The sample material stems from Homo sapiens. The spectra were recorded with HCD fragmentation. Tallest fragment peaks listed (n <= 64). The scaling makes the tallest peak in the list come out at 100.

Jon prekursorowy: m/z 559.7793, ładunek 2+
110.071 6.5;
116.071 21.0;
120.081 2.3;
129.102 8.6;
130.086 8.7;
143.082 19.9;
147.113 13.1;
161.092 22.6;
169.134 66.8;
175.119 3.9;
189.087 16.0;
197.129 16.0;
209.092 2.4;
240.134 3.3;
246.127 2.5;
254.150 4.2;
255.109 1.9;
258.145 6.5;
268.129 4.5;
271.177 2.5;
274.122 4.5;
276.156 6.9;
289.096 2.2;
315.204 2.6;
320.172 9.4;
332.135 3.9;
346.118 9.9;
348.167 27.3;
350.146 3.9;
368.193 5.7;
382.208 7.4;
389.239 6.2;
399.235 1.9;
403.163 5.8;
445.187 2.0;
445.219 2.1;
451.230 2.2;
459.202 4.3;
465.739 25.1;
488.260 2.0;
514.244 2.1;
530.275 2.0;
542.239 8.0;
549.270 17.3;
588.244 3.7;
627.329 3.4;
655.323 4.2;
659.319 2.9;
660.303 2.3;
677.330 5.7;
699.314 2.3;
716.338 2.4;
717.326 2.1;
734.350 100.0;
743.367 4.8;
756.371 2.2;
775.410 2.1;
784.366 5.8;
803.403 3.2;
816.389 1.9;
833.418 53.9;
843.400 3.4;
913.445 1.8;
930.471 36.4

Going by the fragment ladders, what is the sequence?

A precursor at m/z 559.7793 with charge 2+ means a neutral mass of 1117.544 Da.

y series from the C-terminal end, starting value H2O + H+ (19.018):
y1 147.113: +128.095 = K
y2 276.156: +129.043 = E
y3 389.239: +113.083 = L/I
y4 549.270: +160.031 = C(+57.02)
y5 677.330: +128.060 = Q
y6 734.350: +57.020 = G
y7 833.418: +99.068 = V
y8 930.471: +97.053 = P
From the last y ion to the intact peptide (MH+): 188.08 = perhaps G + M, or S + T (order unknown)

Here is the b series, read from the N-terminus and starting from a proton (1.007):
b2 189.087: +188.080 = perhaps G + M, or S + T (order unknown)
b 843.400: +654.313 = a gap of unknown composition
The last b ion falls 257.14 short of MH+ minus water, which corresponds to perhaps E + K, or R + T (order unknown)

Together the steps give (188.080 Da)PVGQC(cam)LEK, with each open stretch written as its mass. Any L could be I.

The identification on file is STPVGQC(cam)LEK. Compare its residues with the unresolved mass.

ST accounts for the 188.080 gap (calc. 188.080).
Total: 1117.544 Da calculated, 1117.544 Da from the precursor.

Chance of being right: 99%
Explained peaks: 129.102: y1-18 | 130.086: y1-17 | 147.113: y1 | 161.092: a2 | 169.134: int(PV-28) | 189.087: b2 | 197.129: int(PV) | 246.127: int(C(cam)L-28) | 254.150: int(PVG) | 258.145: a3 | 268.129: b3-18 | 274.122: int(C(cam)L) | 276.156: y2 | 289.096: int(QC(cam)) | 346.118: int(GQC(cam)) | 382.208: int(PVGQ) | 389.239: y3 | 403.163: int(C(cam)LE) | 445.187: int(VGQC(cam)) | 459.202: int(GQC(cam)L) | 465.739: y8^2+ | 542.239: int(PVGQC(cam)) | 549.270: y4 | 655.323: int(PVGQC(cam)L) | 659.319: y5-18 | 660.303: y5-17 | 677.330: y5 | 716.338: y6-18 | 717.326: y6-17 | 734.350: y6 | 816.389: y7-17 | 833.418: y7 | 843.400: b8 | 913.445: y8-17 | 930.471: y8